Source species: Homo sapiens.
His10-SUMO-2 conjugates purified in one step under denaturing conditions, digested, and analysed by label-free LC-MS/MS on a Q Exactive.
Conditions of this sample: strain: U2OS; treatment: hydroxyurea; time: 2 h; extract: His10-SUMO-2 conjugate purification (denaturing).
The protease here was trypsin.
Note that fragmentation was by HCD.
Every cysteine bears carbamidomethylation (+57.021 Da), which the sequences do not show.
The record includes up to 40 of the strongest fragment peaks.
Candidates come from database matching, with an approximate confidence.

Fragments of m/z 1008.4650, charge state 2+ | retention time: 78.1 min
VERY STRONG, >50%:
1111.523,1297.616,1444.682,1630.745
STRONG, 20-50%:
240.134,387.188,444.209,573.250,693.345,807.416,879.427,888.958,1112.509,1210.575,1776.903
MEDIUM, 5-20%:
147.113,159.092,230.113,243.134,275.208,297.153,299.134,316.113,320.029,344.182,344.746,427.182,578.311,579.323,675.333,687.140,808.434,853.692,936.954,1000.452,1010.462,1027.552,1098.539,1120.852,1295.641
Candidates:
#1 (+42.01)-TLEGEFSVTMWSSDEKK: confident, 99%
PTMs: acetylation on the N-terminus
Calculated monoisotopic mass: 2014.9194 Da
Precursor error: -1.9 ppm
From protein: Transcriptional repressor protein YY1 (YY1, P25490)
Location: 214-230
Organism: Homo sapiens
Measured neutral mass: 2014.915 Da
Peak identities: 1297.616 is y11 | 1444.682 is y12 | 1111.523 is y9 | 1630.745 is y14 | 693.345 is y6 | 1210.575 is y10 | 879.427 is y7 | 159.092 is immonium W | 936.954 is y16^2 | 1010.462 is y8 | 316.113 is int. EGE | 675.333 is y6-H2O | 243.134 is int. LE | 275.208 is y2 | 147.113 is y1